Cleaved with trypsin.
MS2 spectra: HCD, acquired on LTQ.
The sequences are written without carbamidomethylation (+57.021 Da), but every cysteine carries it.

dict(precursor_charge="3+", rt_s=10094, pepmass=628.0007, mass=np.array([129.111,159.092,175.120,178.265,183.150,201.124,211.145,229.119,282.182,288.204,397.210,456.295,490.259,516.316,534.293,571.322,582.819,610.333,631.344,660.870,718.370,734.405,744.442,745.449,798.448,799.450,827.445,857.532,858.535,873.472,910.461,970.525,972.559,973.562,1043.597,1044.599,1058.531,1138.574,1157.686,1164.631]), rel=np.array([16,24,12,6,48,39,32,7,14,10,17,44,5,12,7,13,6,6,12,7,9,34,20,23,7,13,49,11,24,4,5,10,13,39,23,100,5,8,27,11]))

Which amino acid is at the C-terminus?
Arginine, symbol R.

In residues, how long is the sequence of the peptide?
Residue count: 15.

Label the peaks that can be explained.
ion	m/z
y_1	175.120
y_2	288.204
y_4	516.316
y_5	631.344
y_7	873.472
y_8	970.525
y_9^2	534.293
y_10	1164.631
y_10^2	582.819
y_11^2	660.870
y_12^2	734.405
y_13^2	827.445
b_2	229.119
b_5	718.370
b_9	1138.574
a_2	201.124
int WFR	490.259
immonium W	159.092

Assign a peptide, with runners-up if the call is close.
DLWFRPPPELDVEIR
P(correct): 99%
Other candidates: none in contention